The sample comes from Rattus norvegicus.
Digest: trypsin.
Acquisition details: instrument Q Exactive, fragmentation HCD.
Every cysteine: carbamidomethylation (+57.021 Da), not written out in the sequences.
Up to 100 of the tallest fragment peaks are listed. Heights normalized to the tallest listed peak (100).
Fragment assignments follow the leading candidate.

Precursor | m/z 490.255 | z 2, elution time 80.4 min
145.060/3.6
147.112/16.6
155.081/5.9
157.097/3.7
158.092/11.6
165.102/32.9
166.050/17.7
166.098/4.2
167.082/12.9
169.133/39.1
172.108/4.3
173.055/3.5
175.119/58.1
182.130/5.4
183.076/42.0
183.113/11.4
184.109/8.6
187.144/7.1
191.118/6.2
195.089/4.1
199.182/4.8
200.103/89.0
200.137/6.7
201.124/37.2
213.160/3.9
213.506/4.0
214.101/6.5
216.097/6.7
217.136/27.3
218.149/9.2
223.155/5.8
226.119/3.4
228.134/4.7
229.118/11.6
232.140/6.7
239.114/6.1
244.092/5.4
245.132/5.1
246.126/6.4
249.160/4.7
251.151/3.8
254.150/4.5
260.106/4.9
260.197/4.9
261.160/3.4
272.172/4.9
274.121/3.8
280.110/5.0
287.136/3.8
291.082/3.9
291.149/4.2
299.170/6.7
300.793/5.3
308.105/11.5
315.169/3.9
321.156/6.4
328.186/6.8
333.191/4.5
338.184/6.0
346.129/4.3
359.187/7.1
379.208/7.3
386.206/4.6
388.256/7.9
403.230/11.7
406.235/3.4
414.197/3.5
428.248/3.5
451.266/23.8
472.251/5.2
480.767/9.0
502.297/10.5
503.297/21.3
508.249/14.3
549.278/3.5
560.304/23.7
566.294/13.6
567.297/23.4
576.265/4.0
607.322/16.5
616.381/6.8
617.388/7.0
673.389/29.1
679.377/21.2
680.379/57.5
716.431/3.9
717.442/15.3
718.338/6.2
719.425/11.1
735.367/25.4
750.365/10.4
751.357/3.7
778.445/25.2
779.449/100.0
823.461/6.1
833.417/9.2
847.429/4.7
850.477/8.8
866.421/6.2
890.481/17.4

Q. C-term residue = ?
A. R = arginine.

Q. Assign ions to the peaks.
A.
mz,ion
158.092,y1-NH3
175.119,y1
217.136,a2
232.140,y2
245.132,b2
359.187,y6-H2O++
379.208,y3
472.251,b4
508.249,y4
607.322,y5
718.338,y6-NH3
735.367,y6
866.421,y7

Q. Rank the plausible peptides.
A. LMQVEFGR [0.99]

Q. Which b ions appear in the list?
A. b2 and b4.

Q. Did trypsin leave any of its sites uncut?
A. It has none.

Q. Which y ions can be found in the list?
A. y1, y2, y3, y4, y5, y6 and y7.